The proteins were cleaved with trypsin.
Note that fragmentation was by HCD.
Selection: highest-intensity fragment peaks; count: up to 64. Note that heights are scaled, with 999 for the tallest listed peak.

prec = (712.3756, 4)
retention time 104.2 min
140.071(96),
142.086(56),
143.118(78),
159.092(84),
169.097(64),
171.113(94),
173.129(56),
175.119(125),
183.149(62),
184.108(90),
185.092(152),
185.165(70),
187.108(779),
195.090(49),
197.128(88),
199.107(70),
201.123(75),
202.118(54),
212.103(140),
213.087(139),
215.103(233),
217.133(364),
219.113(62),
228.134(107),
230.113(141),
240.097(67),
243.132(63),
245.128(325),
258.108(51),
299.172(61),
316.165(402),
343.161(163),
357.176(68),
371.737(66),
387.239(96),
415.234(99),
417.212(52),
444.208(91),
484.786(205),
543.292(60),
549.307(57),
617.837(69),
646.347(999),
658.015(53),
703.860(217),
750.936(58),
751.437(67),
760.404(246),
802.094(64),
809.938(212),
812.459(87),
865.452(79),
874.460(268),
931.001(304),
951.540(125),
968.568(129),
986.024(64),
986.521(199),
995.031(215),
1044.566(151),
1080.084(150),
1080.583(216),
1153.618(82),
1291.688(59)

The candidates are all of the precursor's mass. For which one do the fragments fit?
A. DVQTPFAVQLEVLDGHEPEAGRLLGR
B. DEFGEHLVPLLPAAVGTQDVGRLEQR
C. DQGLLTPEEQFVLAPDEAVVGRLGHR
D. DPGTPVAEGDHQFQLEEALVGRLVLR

A

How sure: 99%
Labelled peaks:
* 175.12 = y1
* 371.74 = y7^2
* 968.57 = y9
* 484.79 = y9^2
* 549.31 = y10^2
* 617.84 = y11^2
* 1291.69 = y12
* 646.35 = y12^2
* 703.86 = y13^2
* 760.40 = y14^2
* 809.94 = y15^2
* 874.46 = y16^2
* 931.00 = y17^2
* 995.03 = y18^2
* 1044.57 = y19^2
* 1080.08 = y20^2
* 1153.62 = y21^2
* 215.10 = b2
* 343.16 = b3
* 444.21 = b4
* 951.54 = y9-NH3
* 1080.58 = y10-NH3
* 865.45 = y16-H2O^2
* 986.02 = y18-H2O^2
* 986.52 = y18-NH3^2
* 187.11 = a2
* 143.12 = internal AV-CO
* 171.11 = internal AV
* 195.09 = internal GH
* 199.11 = internal TP
* 202.12 = internal QT-CO
* 212.10 = internal QT-H2O
* 217.13 = internal PF-CO
* 219.11 = internal FA
* 228.13 = internal VQ
* 230.11 = internal QT
* 240.10 = internal EAG-H2O
* 243.13 = internal LE
* 245.13 = internal PF
* 258.11 = internal EAG
* 299.17 = internal AVQ
* 316.17 = internal PFA
* 415.23 = internal PFAV
* 417.21 = internal TPFA
* 543.29 = internal PFAVQ